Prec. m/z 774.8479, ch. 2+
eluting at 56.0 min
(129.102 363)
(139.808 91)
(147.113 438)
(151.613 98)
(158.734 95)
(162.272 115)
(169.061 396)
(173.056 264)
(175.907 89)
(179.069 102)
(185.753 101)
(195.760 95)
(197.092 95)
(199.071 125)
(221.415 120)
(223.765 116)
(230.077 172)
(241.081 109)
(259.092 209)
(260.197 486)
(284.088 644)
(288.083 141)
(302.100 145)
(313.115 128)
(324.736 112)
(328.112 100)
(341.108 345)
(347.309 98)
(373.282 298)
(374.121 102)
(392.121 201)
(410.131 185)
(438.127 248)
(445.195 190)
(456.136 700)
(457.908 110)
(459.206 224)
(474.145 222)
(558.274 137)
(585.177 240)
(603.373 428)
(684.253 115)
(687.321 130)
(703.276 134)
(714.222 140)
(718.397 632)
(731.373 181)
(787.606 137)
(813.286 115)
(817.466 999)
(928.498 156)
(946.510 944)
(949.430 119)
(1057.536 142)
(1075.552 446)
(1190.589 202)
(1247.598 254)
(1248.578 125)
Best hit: EGDGDEEVDTEIIK (prob. 99%)
Mods: none; Precursor mass error: -1.7 ppm; Share of listed intensity explained: 74%; Bond coverage: 10 of 13; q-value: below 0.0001; Taxon: Trichoplusia ni
Labelled peaks:
  147.113 y1
  260.197 y2
  373.282 y3
  603.373 y5
  718.397 y6
  817.466 y7
  946.510 y8
  1075.552 y9
  1190.589 y10
  1247.598 y11
  302.100 b3
  474.145 b5
  129.102 y1-H2O
  928.498 y8-H2O
  1057.536 y9-H2O
  169.061 b2-H2O
  284.088 b3-H2O
  341.108 b4-H2O
  456.136 b5-H2O
  585.177 b6-H2O
  714.222 b7-H2O
  813.286 b8-H2O
  173.056 int GD
  230.077 int GDG
  241.081 int EE-H2O
  259.092 int EE
  288.083 int DGD
  374.121 int DEE
  445.195 int EVDT
  459.206 int DTEI

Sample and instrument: The material is from Trichoplusia ni. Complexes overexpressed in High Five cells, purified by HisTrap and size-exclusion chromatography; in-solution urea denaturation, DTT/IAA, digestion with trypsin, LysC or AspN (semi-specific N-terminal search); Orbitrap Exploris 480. Sample conditions: strain: High Five cells; material: purified recombinant human UBR4/KCMF1/CALM1 complex with copurified insect proteins; extract: HisTrap affinity and size-exclusion purification. Protease for the digest: trypsin. These are HCD spectra acquired on Orbitrap Exploris 480.